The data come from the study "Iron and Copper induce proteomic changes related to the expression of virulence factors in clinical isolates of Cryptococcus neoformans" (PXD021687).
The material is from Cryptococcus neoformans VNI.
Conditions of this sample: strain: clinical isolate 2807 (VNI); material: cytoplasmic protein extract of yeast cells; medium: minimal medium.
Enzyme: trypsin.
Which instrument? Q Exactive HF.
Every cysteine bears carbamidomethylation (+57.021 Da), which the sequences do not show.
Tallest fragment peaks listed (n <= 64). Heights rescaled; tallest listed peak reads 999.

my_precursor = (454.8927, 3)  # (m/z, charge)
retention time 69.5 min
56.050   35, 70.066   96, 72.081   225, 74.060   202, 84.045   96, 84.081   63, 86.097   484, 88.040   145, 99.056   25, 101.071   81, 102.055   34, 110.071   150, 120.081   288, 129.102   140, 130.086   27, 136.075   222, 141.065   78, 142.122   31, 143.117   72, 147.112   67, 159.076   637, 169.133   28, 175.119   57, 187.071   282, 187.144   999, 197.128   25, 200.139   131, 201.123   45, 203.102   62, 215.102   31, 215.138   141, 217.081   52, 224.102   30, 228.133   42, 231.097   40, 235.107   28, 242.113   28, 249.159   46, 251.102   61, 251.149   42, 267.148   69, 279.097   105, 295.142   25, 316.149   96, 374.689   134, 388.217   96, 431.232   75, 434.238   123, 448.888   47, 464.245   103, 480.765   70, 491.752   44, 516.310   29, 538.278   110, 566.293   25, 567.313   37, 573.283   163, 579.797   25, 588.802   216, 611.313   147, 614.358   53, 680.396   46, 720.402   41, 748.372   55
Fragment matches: 175.12 [y1+ +R], 464.25 [y4+ +STT], 611.31 [y5+ +F], 748.37 [y6+ +H], 374.69 [y6++], 431.23 [y7++ +L], 480.77 [y8++ +V], 538.28 [y9++ +D], 588.80 [y10++ +T], 187.07 [b2+ +DA], 579.80 [y10-H2O++], 88.04 [a1+], 159.08 [a2+], 448.89 [parent-H2O+++], 203.10 [internal TT], 215.10 [internal DV], 217.08 [internal TD], 235.11 [internal FS], 251.15 [internal LH], 316.15 [internal TDV], 72.08 [Imm-V], 74.06 [Imm-T], 86.10 [Imm-L/I], 110.07 [Imm-H], 120.08 [Imm-F]
Possible identities:
1. DATDVLHFSTTR (prob. 99%)
PTMs: none
Elemental formula: C58H91N17O21
Calculated mass: 1361.6575 Da
Precursor error: -0.9 ppm
Explained intensity: 52%
Backbone bonds with an ion: 8 of 11
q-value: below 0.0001
Source protein: alpha-1,3-glucan synthase (CNAG_03120, J9VXA5)
Location: 46-57
Organism: Cryptococcus neoformans
Observed mass: 1361.656 Da
Residues the ladder does not order: D1-A2, S9-T11